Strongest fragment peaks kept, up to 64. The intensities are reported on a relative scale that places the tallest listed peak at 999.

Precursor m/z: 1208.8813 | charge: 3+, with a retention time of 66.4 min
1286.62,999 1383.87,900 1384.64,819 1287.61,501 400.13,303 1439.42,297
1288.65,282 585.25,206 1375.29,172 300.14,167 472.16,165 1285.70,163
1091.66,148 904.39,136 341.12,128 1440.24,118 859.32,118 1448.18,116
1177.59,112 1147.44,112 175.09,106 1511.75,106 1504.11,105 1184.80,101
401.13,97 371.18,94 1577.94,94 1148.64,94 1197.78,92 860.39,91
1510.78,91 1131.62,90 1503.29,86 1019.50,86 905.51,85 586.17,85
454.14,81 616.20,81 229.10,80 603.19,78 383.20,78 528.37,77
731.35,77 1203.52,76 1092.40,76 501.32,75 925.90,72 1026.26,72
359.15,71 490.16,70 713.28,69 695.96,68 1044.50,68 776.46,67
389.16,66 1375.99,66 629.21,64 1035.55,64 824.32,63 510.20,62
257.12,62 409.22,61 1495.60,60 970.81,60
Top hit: LDAATMQQPVSDADLQSYYDQHQDQFTQPQR
Confidence in the match: 50%
Next best: LDAATMQQPVSDADIQSYYDQHQDQFTQPQR, probability 50%
These differ only by I and L, which have the same mass.
Observed mass: 3623.622 Da
Fragment ions under the best match:
175.09 → y1
229.10 → b2
300.14 → b3
371.18 → b4
383.20 → y3-NH3
389.16 → y6 2+
400.13 → y3
401.13 → y3 13C
454.14 → b5-H2O
472.16 → b5
585.25 → b6-H2O
586.17 → b6-H2O 13C
603.19 → b6
629.21 → y5
713.28 → b7-H2O
731.35 → b7
776.46 → y6
859.32 → b8
904.39 → y7
905.51 → y7 13C
970.81 → y15 2+
1019.50 → y8
1091.66 → y17 2+
1147.44 → y9
1148.64 → y9 13C
1184.80 → y19 2+
1285.70 → y21 2+
1383.87 → y23 2+
1511.75 → y25 2+

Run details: Protein cleavage by trypsin. Instrument: Orbitrap Fusion (fragmentation by HCD). Fragment masses are of low resolution, good to about 0.5 m/z.